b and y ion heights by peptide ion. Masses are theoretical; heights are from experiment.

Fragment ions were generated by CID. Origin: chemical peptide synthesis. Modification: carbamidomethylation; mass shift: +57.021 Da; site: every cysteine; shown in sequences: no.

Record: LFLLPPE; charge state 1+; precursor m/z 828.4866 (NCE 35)
245.113 7 <y2+>
261.160 1 <b2+>
342.166 100 <y3+>
374.244 3 <b3+>
455.250 7 <y4+>
487.328 3 <b4+>
568.334 1 <y5+>
584.381 9 <b5+>
681.433 2 <b6+>
715.403 2 <y6+>

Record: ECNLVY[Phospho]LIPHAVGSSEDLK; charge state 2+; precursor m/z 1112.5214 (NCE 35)
570.288 6 <y11++>
591.298 3 <y5+>
616.276 2 <b5+>
678.330 3 <y6+>
683.372 4 <y13++>
735.352 12 <y7+>
804.887 2 <y14++>
817.376 1 <b14++>
834.420 8 <y8+>
854.421 4 <y15++>
859.306 2 <b6+>
905.457 6 <y9+>
910.963 3 <y16++>
925.413 2 <b16++>
967.985 5 <y17++>
972.390 7 <b7+>
982.927 4 <b17++>
1039.469 6 <b18++>
1042.516 4 <y10+>
1048.000 4 <y18++>
1085.474 22 <b8+>
1139.569 100 <y11+>
1252.653 13 <y12+>
1365.737 8 <y13+>
1390.623 2 <b11+>
1489.691 4 <b12+>
1608.767 14 <y14+>
1707.835 2 <y15+>
1964.846 3 <b17+>

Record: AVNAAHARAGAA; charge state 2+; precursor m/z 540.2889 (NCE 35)
161.092 3 <y2+>
171.113 3 <b2+>
218.114 1 <y3+>
282.648 2 <b6++>
285.156 8 <b3+>
289.151 2 <y4+>
318.167 2 <b7++>
327.178 5 <y7++>
356.193 11 <b4+>
362.696 6 <y8++>
396.217 3 <b8++>
398.215 6 <y9++>
427.230 10 <b5+>
431.736 9 <b9++>
445.252 17 <y5+>
455.236 53 <y10++>
460.246 45 <b10++>
495.765 100 <b11++>
504.770 18 <y11++>
516.289 25 <y6+>
564.289 10 <b6+>
635.326 13 <b7+>
653.348 56 <y7+>
724.385 32 <y8+>
791.427 8 <b8+>
795.422 11 <y9+>
862.464 3 <b9+>
909.465 12 <y10+>
919.486 7 <b10+>
990.523 1 <b11+>

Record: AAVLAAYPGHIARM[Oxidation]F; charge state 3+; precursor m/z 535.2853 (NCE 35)
242.150 20 <b3+>
313.122 2 <y2+>
327.176 9 <y5++>
355.234 17 <b4+>
426.271 25 <b5+>
469.223 1 <y3+>
472.742 18 <y8++>
497.308 16 <b6+>
554.274 46 <y9++>
589.792 57 <y10++>
625.311 73 <y11++>
660.372 5 <b7+>
681.853 100 <y12++>
719.885 2 <b14++>
731.387 29 <y13++>

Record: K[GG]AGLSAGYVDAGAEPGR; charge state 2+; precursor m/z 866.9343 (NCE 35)
314.182 15 <b2+>
329.193 65 <y3+>
371.204 8 <b3+>
458.236 18 <y4+>
484.288 37 <b4+>
517.749 1 <y10++>
529.273 11 <y5+>
571.320 20 <b5+>
586.294 38 <y6+>
625.294 3 <y13++>
642.357 36 <b6+>
657.331 100 <y7+>
681.836 4 <y14++>
699.378 14 <b7+>
710.347 1 <y15++>
745.865 3 <y16++>
772.358 62 <y8+>
871.427 5 <y9+>
961.510 35 <b9+>
1034.490 23 <y10+>
1076.537 47 <b10+>
1091.512 84 <y11+>
1147.574 21 <b11+>
1162.549 56 <y12+>
1204.596 7 <b12+>
1249.581 99 <y13+>
1275.633 23 <b13+>
1362.665 13 <y14+>
1404.675 64 <b14+>
1419.686 63 <y15+>
1490.723 4 <y16+>
1501.728 1 <b15+>
1558.750 2 <b16+>

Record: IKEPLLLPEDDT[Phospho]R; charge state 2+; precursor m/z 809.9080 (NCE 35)
242.186 8 <b2+>
356.133 13 <y2+>
371.229 60 <b3+>
404.271 2 <b7++>
406.645 5 <y6++>
463.187 10 <y7++>
468.282 12 <b4+>
471.160 13 <y3+>
517.318 3 <b9++>
576.271 15 <y9++>
581.366 13 <b5+>
586.187 17 <y4+>
624.797 11 <y10++>
632.345 5 <b11++>
689.319 14 <y11++>
694.450 54 <b6+>
715.229 100 <y5+>
722.852 32 <b12++>
753.366 13 <y12++>
812.282 5 <y6+>
904.587 3 <b8+>
925.366 45 <y7+>
1033.629 10 <b9+>
1038.450 26 <y8+>
1148.656 15 <b10+>
1151.534 15 <y9+>
1248.587 83 <y10+>
1263.683 27 <b11+>
1377.630 5 <y11+>
1444.697 8 <b12+>

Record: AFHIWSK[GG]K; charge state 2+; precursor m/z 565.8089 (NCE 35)
356.172 42 <b3+>
371.687 1 <b6++>
389.251 5 <y2+>
456.756 100 <y6++>
469.256 23 <b4+>
476.283 16 <y3+>
492.756 2 <b7++>
530.290 8 <y7++>
655.335 7 <b5+>
662.362 58 <y4+>
742.367 2 <b6+>
775.446 36 <y5+>
912.505 5 <y6+>
984.505 7 <b7+>

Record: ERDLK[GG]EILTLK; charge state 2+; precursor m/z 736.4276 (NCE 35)
260.197 23 <y2+>
286.151 14 <b2+>
294.210 1 <y5++>
358.731 3 <y6++>
361.245 33 <y3+>
378.704 1 <b5++>
401.178 14 <b3+>
443.225 6 <b6++>
474.329 20 <y4+>
479.800 2 <y7++>
499.767 19 <b7++>
514.262 17 <b4+>
536.342 11 <y8++>
556.309 16 <b8++>
587.413 52 <y5+>
593.856 6 <y9++>
606.833 36 <b9++>
663.375 34 <b10++>
671.906 100 <y10++>
716.455 15 <y6+>
756.400 17 <b5+>
885.442 46 <b6+>
958.593 5 <y7+>
998.527 48 <b7+>
1071.677 14 <y8+>
1111.611 67 <b8+>
1186.704 8 <y9+>
1212.658 44 <b9+>
1325.742 49 <b10+>
1342.805 3 <y10+>

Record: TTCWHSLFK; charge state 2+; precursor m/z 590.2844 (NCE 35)
203.103 7 <b2+>
294.181 12 <y2+>
343.639 2 <b5++>
363.133 4 <b3+>
407.265 6 <y3+>
409.221 3 <y6++>
489.237 100 <y7++>
494.297 34 <y4+>
517.232 18 <b8++>
539.761 30 <y8++>
549.213 5 <b4+>
631.356 32 <y5+>
686.271 16 <b5+>
773.304 7 <b6+>
817.436 39 <y6+>
886.388 12 <b7+>
977.466 47 <y7+>
1033.456 21 <b8+>

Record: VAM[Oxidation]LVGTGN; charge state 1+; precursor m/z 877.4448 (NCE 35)
318.148 7 <b3+>
431.232 18 <b4+>
447.220 10 <y5+>
530.301 100 <b5+>
560.304 14 <y6+>
587.322 30 <b6+>
688.370 59 <b7+>
707.339 14 <y7+>
745.391 70 <b8+>
778.376 5 <y8+>